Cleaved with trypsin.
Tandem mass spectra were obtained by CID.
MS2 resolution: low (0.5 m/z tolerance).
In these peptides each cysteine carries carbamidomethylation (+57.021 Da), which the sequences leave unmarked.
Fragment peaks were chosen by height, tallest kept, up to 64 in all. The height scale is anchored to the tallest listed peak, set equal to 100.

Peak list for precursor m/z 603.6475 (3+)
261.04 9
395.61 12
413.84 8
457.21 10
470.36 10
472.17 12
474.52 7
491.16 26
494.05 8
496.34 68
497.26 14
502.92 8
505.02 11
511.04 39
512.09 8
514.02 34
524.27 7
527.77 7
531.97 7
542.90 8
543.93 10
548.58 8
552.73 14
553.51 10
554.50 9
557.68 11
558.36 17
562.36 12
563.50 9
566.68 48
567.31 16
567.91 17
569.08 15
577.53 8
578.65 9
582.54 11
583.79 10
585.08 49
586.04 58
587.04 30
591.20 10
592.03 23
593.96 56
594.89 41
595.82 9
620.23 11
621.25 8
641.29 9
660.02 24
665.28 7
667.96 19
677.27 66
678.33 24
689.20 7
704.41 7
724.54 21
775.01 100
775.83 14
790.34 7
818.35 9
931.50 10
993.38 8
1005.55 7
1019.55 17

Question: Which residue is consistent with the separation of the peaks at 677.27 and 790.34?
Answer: The interval measures 113.07 and matches leucine or isoleucine (L/I), residue mass 113.08.

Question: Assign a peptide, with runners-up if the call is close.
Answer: FLTLTDKEALGEGDTAK 0.99

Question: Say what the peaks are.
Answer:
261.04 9 b2
395.61 12 y8(2+)
413.84 8 unassigned
457.21 10 b4-H2O
470.36 10 unassigned
472.17 12 unassigned
474.52 7 unassigned
491.16 26 y5
494.05 8 unassigned
496.34 68 unassigned
497.26 14 unassigned
502.92 8 unassigned
505.02 11 unassigned
511.04 39 unassigned
512.09 8 unassigned
514.02 34 unassigned
524.27 7 unassigned
527.77 7 unassigned
531.97 7 unassigned
542.90 8 unassigned
543.93 10 unassigned
548.58 8 unassigned
552.73 14 unassigned
553.51 10 unassigned
554.50 9 unassigned
557.68 11 unassigned
558.36 17 unassigned
562.36 12 unassigned
563.50 9 unassigned
566.68 48 b10(2+)
567.31 16 unassigned
567.91 17 unassigned
569.08 15 unassigned
577.53 8 unassigned
578.65 9 unassigned
582.54 11 unassigned
583.79 10 unassigned
585.08 49 unassigned
586.04 58 unassigned
587.04 30 unassigned
591.20 10 unassigned
592.03 23 unassigned
593.96 56 unassigned
594.89 41 unassigned
595.82 9 unassigned
620.23 11 y6
621.25 8 unassigned
641.29 9 unassigned
660.02 24 b12(2+)
665.28 7 unassigned
667.96 19 y13(2+)
677.27 66 y7
678.33 24 y7+i
689.20 7 unassigned
704.41 7 unassigned
724.54 21 y14(2+)
775.01 100 y15(2+)
775.83 14 unassigned
790.34 7 y8
818.35 9 unassigned
931.50 10 unassigned
993.38 8 unassigned
1005.55 7 unassigned
1019.55 17 b9

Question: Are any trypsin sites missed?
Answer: Yes: after K7 (1 in all).

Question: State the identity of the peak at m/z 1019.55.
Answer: m/z 1019.55 = b9; the first 9 residues (FLTLTDKEA), charge 1+.